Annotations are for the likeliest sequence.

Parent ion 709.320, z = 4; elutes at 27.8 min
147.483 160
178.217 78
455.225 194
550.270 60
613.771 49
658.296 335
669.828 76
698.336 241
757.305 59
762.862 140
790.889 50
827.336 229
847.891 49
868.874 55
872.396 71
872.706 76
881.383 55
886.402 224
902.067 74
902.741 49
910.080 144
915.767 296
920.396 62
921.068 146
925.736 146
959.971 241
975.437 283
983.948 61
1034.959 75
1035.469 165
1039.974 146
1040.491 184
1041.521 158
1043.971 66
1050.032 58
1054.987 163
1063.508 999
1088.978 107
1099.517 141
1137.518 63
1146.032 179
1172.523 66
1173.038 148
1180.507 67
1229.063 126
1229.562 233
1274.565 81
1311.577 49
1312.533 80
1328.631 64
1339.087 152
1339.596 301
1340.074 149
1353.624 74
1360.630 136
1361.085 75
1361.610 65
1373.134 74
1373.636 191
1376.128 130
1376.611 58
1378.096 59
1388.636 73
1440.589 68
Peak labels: 658.296 y_5, 757.305 z_6, 1311.577 z_11, 1440.589 z_12, 868.874 z_16²⁺, 975.437 z_18²⁺, 1043.971 z_19²⁺, 1172.523 z_21²⁺, 1229.063 z_22²⁺, 902.067 z_24³⁺, 886.402 c_7, 1099.517 c_9, 550.270 c_9²⁺, 669.828 c_12²⁺, 698.336 c_13²⁺, 762.862 c_14²⁺, 959.971 c_18²⁺, 1039.974 c_19²⁺, 1146.032 c_21²⁺, 1274.565 c_23²⁺, 1339.087 c_24²⁺, 1229.562 z_22²⁺ isotope, 1339.596 c_24²⁺ isotope
Peptide candidates: {"NSC(cam)LAWHRGAPAGETPPVC(cam)DPC(cam)PER": 0.99}
Elemental formula: C118H180N38O38S3
Monoisotopic mass: 2833.2483 Da
Matched intensity: 39%
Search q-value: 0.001
Neutral mass: 2833.251 Da
Order taken from the database: S2-C3, A5-W6, R8-G9, A10-A12, T15-V18, D20-P21, C22-P23

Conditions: Conditions of this sample: run type: standard; material: synthetic tryptic peptide pool. Instrument used: Orbitrap Fusion ETD. Fragmentation used: ETD. Material: synthetic peptides.